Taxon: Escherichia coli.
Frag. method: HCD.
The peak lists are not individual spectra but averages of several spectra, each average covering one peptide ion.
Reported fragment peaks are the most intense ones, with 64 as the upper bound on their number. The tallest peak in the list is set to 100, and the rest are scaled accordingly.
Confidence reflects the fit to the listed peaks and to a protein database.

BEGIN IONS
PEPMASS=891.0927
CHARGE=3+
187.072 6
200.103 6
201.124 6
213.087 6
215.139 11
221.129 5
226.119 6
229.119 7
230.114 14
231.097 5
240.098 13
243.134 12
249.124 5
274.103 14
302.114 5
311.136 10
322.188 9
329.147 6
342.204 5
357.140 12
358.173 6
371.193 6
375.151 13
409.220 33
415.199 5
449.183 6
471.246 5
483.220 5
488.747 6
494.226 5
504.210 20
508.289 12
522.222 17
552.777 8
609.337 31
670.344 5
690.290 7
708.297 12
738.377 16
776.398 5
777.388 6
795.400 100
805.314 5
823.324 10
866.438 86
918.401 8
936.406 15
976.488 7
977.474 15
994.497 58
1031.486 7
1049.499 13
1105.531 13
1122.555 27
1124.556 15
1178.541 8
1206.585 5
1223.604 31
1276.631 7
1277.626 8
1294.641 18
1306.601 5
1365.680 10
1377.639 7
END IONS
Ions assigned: y2+ +FR (322.19) | y3+ +S (409.22) | y4+ +V (508.29) | y5+ +T (609.34) | y6+ +E (738.38) | y7+ +G (795.40) | y8+ +A (866.44) | y9+ +Q (994.50) | y10+ +Q (1122.56) | y11+ +T (1223.60) | y12+ +A (1294.64) | y13+ +A (1365.68) | b3+ +SGE (274.10) | b4+ +T (375.15) | b5+ +F (522.22) | b6+ +W (708.30) | b7+ +D (823.32) | b8+ +L (936.41) | b9+ +L (1049.50) | b10+ +E (1178.54) | b11+ +Q (1306.60) | b12+ +A (1377.64) | y7-H2O+ (777.39) | y9-H2O+ (976.49) | y9-NH3+ (977.47) | y9-H2O++ (488.75) | y10-NH3+ (1105.53) | y10-H2O++ (552.78) | y11-NH3+ (1206.59) | y12-H2O+ (1276.63) | b4-H2O+ (357.14) | b5-H2O+ (504.21) | b6-H2O+ (690.29) | b7-H2O+ (805.31) | b8-H2O+ (918.40) | b9-H2O+ (1031.49) | a5+ (494.23) | internal GE (187.07) | internal QA (200.10) | internal TV (201.12) | internal ET-H2O (213.09) | internal LE-CO (215.14) | internal TF-CO (221.13) | internal DL (229.12) | internal TQ (230.11) | internal ET (231.10) | internal LE (243.13) | internal TF (249.12) | internal WD (302.11) | internal EQA-H2O (311.14) | internal EQA (329.15) | internal DLL (342.20) | internal TQQ (358.17) | internal LEQ (371.19) | internal WDL (415.20) | internal FWD (449.18) | internal DLLE (471.25) | y12-H2O+ iso1 (1277.63)
Top hit: SGETFWDLLEQAATQQAGETVSFR (confidence 0.99)
Monoisotopic mass: 2670.2562 Da; From protein: Iron-sulfur cluster assembly protein CyaY (cyaY, P27838)